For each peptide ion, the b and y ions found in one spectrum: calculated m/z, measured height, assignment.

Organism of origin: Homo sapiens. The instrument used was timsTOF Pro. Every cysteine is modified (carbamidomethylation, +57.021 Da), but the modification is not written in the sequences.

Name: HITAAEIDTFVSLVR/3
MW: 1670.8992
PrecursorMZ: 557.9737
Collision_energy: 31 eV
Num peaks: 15
251.1503 20 b2
274.1874 13 y2
423.2350 13 b4
474.3035 100 y4
494.2722 14 b5
573.3719 35 y5
623.3148 45 b6
720.4403 17 y6
736.3988 29 b7
821.4880 24 y7
851.4258 13 b8
936.5149 2 y8
952.4734 8 b9
1049.5990 12 y9
1099.5419 11 b10

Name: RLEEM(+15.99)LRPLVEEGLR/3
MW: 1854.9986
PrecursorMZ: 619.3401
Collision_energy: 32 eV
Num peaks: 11
345.2245 65 y3
399.2350 77 b3
474.2671 74 y4
591.3537 67 y10++
603.3097 67 y5
675.3130 8 b5
702.3781 85 y6
784.9087 100 b13++
788.3971 63 b6
841.4507 83 b14++
912.5149 40 y8

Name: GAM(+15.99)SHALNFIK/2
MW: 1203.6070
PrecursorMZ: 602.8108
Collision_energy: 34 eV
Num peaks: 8
276.1013 100 b3
571.2293 55 b6
634.3923 10 y5
684.3134 28 b7
705.4294 38 y6
798.3563 27 b8
842.4883 25 y7
945.4247 52 b9

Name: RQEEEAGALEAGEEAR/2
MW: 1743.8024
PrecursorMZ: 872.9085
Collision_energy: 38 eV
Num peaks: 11
414.2096 90 b3
504.2412 26 y4
543.2521 66 b4
561.2627 73 y5
632.2998 100 y6
743.3318 61 b6
871.3904 72 b8
874.4265 56 y8
1002.4850 96 y10
1073.5222 21 y11
1113.5171 59 b10

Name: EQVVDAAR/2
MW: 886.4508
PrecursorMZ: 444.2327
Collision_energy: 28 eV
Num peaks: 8
317.1932 40 y3
357.1768 49 b3
432.2201 70 y4
456.2453 26 b4
531.2885 100 y5
630.3569 79 y6
642.3093 21 b6
758.4155 33 y7

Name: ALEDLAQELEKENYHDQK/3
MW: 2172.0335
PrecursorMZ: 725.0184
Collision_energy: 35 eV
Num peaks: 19
390.1983 48 y3
429.1980 70 b4
527.2573 58 y4
531.2542 45 y8++
542.2820 69 b5
613.3192 32 b6
652.3175 5 y10++
690.3206 23 y5
716.8388 55 y11++
780.8681 35 y12++
804.3635 23 y6
816.3867 62 y13++
872.9286 38 y14++
930.4421 57 y15++
933.4061 49 y7
994.9634 100 y16++
1051.5055 29 y17++
1061.5011 47 y8
1190.5437 20 y9

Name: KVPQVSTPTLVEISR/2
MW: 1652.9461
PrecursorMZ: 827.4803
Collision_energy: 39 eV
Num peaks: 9
504.2776 71 y4
552.3504 89 b5
603.3461 77 y5
817.4778 62 y7
914.5306 100 y8
1015.5782 38 y9
1102.6102 62 y10
1201.6787 18 y11
1426.7900 62 y13

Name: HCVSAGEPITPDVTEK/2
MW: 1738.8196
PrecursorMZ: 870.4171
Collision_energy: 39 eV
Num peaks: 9
298.0968 100 b2
397.1653 97 b3
476.2715 76 y4
688.3512 46 y6
741.2985 83 b7
789.3989 60 y7
999.5357 62 y9
1052.4829 36 b10
1442.7373 60 y14

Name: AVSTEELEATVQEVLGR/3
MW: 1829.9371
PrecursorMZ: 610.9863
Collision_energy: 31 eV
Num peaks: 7
345.2245 92 y3
573.3355 85 y5
701.3940 100 y6
730.3618 99 b7
800.4625 75 y7
859.4044 27 b8
972.5473 51 y9

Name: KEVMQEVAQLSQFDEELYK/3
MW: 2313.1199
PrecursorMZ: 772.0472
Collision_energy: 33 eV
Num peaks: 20
357.2133 91 b3
488.2537 40 b4
522.2631 100 b9++
578.8052 62 b10++
579.7693 82 y9++
616.3123 71 b5
622.3212 75 b11++
636.3113 42 y10++
681.3454 57 y5
700.3406 72 y11++
745.3549 21 b6
796.3723 61 y6
844.4233 56 b7
915.4604 37 b8
943.4407 57 y7
946.4407 49 b16++
1043.5190 24 b9
1071.4993 25 y8
1156.6030 52 b10
1158.5314 48 y9

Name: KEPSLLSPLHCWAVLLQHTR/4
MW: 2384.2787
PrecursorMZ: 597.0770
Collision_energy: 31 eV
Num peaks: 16
327.6877 79 y5++
413.2256 45 y3
541.2841 7 y4
642.3375 73 y10++
654.3682 74 y5
668.3978 53 b6
755.4298 50 b7
767.4523 100 y6
815.9354 55 y13++
859.4514 86 y14++
866.5207 51 y7
915.9934 50 y15++
937.5578 47 y8
965.5666 36 b9
1016.0515 54 y17++
1262.6561 42 b11

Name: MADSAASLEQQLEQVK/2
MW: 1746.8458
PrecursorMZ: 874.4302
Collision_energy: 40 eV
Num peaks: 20
374.2398 49 y3
405.1439 56 b4
476.1810 27 b5
547.2181 63 b6
616.3665 47 y5
634.2501 16 b7
744.4250 69 y6
747.3342 46 b8
872.4836 77 y7
876.3768 100 b9
1001.5262 48 y8
1004.4354 72 b10
1114.6102 27 y9
1132.4939 58 b11
1201.6423 42 y10
1245.5780 94 b12
1272.6794 53 y11
1343.7166 41 y12
1374.6206 48 b13
1601.7476 31 b15

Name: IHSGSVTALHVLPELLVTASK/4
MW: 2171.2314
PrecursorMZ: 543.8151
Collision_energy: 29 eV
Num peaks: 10
406.2296 38 y4
502.2696 63 b10++
505.2980 39 y5
581.3042 57 b6
608.3458 68 b12++
618.3821 38 y6
753.3890 70 b8
777.9355 40 b15++
866.4730 74 b9
1102.6003 100 b11